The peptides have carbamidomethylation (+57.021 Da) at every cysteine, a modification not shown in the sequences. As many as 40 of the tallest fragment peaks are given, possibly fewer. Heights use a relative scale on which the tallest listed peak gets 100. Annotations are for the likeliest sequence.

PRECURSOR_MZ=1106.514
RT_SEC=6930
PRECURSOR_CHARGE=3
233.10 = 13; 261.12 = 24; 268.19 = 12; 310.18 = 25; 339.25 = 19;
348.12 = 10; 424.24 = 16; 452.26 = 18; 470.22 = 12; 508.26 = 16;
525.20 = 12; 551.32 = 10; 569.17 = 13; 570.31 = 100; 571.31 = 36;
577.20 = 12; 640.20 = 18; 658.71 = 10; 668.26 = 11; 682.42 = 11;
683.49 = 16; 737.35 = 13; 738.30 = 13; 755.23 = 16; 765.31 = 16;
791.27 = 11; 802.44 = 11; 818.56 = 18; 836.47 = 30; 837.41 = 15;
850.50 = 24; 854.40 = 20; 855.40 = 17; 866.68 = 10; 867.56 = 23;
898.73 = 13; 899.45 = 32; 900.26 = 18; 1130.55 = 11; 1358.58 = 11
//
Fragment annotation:
y(2) +YK: 310.18
y(4) +PY: 570.31
y(5) +I: 683.49
y(7) +DT: 899.45
y(11): 1358.58
y(14)²⁺ +PPM[Oxidation]: 850.50
b(9): 854.40
b(3)-H2O: 268.19
b(5)-H2O: 470.22
b(8)-H2O: 737.35
b(9)-H2O: 836.47
y(4) 13C: 571.31
b(9)-H2O 13C: 837.41
y(7) 13C: 900.26
Possible peptides:
* ATISDGPLVPYSCCPPPM[Oxidation]PTNFDTIPYYK	probable
PTMs: oxidation on M18 | Intensity explained: 49% | Bond coverage: 7 of 28 | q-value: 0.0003 | From protein: Polyphenol oxidase B, chloroplastic (Q08304) | Protein positions: 101-129 | Species: Solanum lycopersicum

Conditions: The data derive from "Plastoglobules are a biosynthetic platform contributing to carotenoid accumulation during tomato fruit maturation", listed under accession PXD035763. Organism of origin: Solanum lycopersicum. The sample: strain: Micro-Tom; material: fruit plastoglobules. The protease here was trypsin. For these measurements the instrument was Orbitrap Exploris 480. MS2 resolution: low (0.5 m/z tolerance).